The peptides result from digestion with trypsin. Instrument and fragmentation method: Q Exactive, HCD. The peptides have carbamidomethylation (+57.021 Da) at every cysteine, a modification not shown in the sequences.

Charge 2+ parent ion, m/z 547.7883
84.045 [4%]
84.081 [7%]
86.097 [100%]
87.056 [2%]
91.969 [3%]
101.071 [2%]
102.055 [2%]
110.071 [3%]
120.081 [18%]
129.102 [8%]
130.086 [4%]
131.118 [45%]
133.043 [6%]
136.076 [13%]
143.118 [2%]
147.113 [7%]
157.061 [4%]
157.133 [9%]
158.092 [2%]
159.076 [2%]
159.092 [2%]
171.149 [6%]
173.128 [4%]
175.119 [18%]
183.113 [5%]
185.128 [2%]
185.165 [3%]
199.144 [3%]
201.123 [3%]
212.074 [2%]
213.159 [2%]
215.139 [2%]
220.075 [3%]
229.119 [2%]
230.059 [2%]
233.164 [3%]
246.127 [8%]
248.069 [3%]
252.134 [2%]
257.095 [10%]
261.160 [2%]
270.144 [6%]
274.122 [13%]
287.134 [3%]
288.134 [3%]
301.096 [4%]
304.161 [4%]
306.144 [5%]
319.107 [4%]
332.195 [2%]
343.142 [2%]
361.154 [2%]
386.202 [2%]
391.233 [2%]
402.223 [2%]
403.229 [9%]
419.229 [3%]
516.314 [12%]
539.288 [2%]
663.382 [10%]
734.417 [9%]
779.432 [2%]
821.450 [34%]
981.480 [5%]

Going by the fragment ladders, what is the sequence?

The precursor at m/z 547.7883, charge 2+, has a neutral mass of 1093.562 Da.

The y-ion series, read from the C-terminus, with a start of 19.018 (water plus a proton):
y1 175.119: +156.101 = R
y2 304.161: +129.042 = E
y3 403.229: +99.068 = V
y4 516.314: +113.085 = L/I
y5 663.382: +147.068 = F
y6 734.417: +71.035 = A
y7 821.450: +87.033 = S
y8 981.480: +160.030 = C(+57.02)
Last y -> MH+ (whole peptide): 113.09 = L/I

Take a proton (1.007) as the start and read the b series from the N-terminus:
b2 274.122: +273.115 = perhaps C(+57.02) + L/I, or S + W (order unknown)
b3 361.154: +87.032 = S

The peptide matched here is LCSAFIVER; its mass is calculated as 1093.559 Da. Caveat: nothing in these steps tells L from I.

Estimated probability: 99%
Peaks accounted for: y1 at 175.119 | y2 at 304.161 | y3 at 403.229 | y4 at 516.314 | y5 at 663.382 | y5²⁺ at 332.195 | y6 at 734.417 | y7 at 821.450 | y8 at 981.480 | b2 at 274.122 | b3 at 361.154 | y1-NH3 at 158.092 | y2-NH3 at 287.134 | y3-NH3 at 386.202 | y7-H2O²⁺ at 402.223 | b3-H2O at 343.142 | a2 at 246.127 | internal SA at 159.076 | internal IV-CO at 185.165 | internal VE-CO at 201.123 | internal IV at 213.159 | internal CS-CO at 220.075 | internal VE at 229.119 | internal CS-H2O at 230.059 | internal FI-CO at 233.164 | internal CS at 248.069 | internal FI at 261.160 | internal SAF-H2O at 288.134 | internal CSA-H2O at 301.096 | internal SAF at 306.144 | internal CSA at 319.107 | internal SAFI at 419.229 | imm E-H2O at 84.045 | imm L/I at 86.097 | imm E at 102.055 | imm F at 120.081 | imm C(cam) at 133.043